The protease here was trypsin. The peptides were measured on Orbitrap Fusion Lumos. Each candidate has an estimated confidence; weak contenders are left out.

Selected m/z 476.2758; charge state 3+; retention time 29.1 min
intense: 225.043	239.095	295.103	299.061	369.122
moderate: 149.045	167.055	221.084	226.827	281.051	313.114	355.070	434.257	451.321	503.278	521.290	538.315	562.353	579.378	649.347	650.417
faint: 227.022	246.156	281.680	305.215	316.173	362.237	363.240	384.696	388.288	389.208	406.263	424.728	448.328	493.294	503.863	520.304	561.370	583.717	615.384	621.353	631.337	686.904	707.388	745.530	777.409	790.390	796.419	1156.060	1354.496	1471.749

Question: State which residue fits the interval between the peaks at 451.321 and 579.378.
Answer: Gap 128.057: glutamine (Q), residue mass 128.059.

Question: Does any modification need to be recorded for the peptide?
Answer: The answer is yes: a TMTpro tag on the N-terminus and a TMTpro tag on K7.

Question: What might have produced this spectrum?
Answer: {"(tmtpro)-ESQQAQK(tmtpro)": "99%"}

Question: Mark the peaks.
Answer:
281.680 y2-NH3^2
305.215 tag ion
406.263 a1
434.257 b1
451.321 y1
493.294 a2
503.278 b2-H2O
521.290 b2
561.370 y2-H2O
562.353 y2-NH3
579.378 y2
621.353 a3
631.337 b3-H2O
649.347 b3
650.417 y3
777.409 b4

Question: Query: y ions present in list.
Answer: y1, y2 and y3.

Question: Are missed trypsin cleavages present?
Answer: Zero.